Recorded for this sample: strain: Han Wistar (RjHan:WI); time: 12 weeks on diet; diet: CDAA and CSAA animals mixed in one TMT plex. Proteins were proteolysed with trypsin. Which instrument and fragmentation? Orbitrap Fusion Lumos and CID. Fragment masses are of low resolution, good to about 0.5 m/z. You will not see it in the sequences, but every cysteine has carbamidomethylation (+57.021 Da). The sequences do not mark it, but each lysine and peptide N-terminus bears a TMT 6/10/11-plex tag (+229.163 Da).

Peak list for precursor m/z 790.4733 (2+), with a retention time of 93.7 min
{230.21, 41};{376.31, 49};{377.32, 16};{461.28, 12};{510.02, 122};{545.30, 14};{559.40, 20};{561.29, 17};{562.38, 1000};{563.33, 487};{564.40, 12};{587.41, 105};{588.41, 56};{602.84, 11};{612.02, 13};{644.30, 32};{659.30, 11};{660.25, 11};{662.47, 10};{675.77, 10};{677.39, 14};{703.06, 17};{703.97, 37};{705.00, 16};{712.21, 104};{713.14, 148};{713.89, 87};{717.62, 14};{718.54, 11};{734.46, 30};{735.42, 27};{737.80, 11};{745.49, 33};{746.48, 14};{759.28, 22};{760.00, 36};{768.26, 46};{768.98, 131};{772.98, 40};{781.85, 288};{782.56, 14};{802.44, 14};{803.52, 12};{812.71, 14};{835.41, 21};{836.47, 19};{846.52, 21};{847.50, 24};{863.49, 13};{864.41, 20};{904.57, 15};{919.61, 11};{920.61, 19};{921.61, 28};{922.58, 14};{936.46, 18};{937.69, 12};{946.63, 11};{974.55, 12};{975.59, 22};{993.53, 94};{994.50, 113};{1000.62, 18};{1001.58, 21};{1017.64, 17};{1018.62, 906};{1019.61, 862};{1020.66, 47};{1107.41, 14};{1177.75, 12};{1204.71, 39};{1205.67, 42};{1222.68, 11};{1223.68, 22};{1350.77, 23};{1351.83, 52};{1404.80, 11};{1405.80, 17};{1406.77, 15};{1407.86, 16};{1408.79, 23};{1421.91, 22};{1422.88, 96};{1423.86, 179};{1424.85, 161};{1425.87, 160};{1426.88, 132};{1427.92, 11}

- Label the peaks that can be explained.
  y_1+ +K 376.31 | y_2+ +W 562.38 | y_4+ +GD 734.46 | y_5+ +T 835.41 | y_7+ +GT 993.53 | b_1+ +K 587.41 | b_3+ +GT 745.49 | b_4+ +T 846.52 | b_6+ +GD 1018.62 | b_6++ 510.02 | b_7+ +W 1204.71 | y_7-H2O+ 975.59 | b_6-NH3+ 1001.58 | y_1+ isotope 377.32 | y_2+ isotope 563.33 | b_3+ isotope 746.48

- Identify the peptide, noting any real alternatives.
  KGTTGDWK
Conf.: 99%
Next best: none found